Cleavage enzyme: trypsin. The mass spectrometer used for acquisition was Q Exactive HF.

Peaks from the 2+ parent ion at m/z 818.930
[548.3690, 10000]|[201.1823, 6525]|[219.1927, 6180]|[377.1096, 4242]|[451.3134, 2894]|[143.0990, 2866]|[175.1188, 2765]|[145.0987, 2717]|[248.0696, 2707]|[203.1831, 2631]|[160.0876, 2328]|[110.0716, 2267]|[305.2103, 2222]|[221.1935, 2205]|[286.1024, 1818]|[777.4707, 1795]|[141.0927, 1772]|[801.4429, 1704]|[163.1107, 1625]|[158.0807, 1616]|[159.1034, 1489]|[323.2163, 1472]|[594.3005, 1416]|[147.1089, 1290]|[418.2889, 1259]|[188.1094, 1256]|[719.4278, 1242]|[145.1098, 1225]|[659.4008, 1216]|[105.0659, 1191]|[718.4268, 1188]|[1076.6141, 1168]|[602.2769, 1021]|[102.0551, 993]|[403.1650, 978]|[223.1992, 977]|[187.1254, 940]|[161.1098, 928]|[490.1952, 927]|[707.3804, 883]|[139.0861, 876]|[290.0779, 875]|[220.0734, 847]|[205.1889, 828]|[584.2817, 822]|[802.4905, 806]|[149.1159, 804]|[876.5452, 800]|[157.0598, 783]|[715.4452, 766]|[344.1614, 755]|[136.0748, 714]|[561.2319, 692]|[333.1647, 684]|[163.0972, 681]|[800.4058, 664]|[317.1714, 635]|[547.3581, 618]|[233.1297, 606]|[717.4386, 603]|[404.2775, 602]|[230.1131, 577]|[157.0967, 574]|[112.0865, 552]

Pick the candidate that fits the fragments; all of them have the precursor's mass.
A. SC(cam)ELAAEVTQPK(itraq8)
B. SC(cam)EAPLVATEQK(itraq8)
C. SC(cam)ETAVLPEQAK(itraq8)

Option: A; peptide: SC(cam)ELAAEVTQPK(itraq8).

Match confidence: 99%
Matched peaks:
- 102.06: imm E
- 220.07: a2
- 248.07: b2
- 305.21: cleaved tag
- 377.11: b3
- 403.17: int C(cam)EL
- 451.31: y1
- 490.20: b4
- 548.37: y2
- 561.23: b5
- 659.40: y3-NH3
- 777.47: y4
- 876.55: y5
- 1076.61: y7